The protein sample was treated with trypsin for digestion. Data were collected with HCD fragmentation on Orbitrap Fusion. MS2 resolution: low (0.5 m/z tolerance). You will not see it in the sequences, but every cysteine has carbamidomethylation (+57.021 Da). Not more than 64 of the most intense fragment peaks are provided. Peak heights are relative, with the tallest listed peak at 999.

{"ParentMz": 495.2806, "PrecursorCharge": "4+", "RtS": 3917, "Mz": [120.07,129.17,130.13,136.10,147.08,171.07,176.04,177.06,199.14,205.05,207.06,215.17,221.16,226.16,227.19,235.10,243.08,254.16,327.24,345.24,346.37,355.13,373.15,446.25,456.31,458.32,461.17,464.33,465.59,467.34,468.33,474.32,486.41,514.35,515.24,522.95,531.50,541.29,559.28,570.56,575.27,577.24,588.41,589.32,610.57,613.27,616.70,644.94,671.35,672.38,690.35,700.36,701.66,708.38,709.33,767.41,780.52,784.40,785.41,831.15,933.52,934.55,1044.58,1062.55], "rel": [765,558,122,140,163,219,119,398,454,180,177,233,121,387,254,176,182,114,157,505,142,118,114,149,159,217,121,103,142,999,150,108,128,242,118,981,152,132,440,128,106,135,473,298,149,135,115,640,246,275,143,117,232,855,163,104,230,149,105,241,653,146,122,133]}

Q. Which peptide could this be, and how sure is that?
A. IGFTGTILIEPKPHEPTK
Posterior probability: 99%

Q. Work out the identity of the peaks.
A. 467.34 y8^2+; 522.95 y9-H2O^2+ or b10^2+; 708.38 y6; 120.07 F immonium; 933.52 y8; 644.94 y11^2+; 129.17 y1-H2O; 345.24 y3; 588.41 y10^2+; 559.28 b6-H2O; 672.38 b7-H2O; 831.15 y15^2+; 701.66 y12^2+; 780.52 y14^2+; 171.07 b2; 709.33 y6 M+1; 147.08 y1; 456.31 y4-H2O; 327.24 y3-H2O; 934.55 y8 M+1; 690.35 b7; 577.24 b6; 1062.55 y9; 355.13 y9^3+ or y6^2+; 474.32 y4

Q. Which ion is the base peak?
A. Assignment for m/z 467.34: y8^2+, i.e. the last 8 residues (PKPHEPTK), charge 2+.

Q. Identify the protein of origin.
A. Xylose isomerase (xylA, A0A147I3X3, Sphingomonas sanguinis), residues 224 to 241.

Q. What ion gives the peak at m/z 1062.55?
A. m/z 1062.55 is y9: the last 9 residues (EPKPHEPTK), charge 1+.

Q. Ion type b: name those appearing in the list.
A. b2, b6 and b7.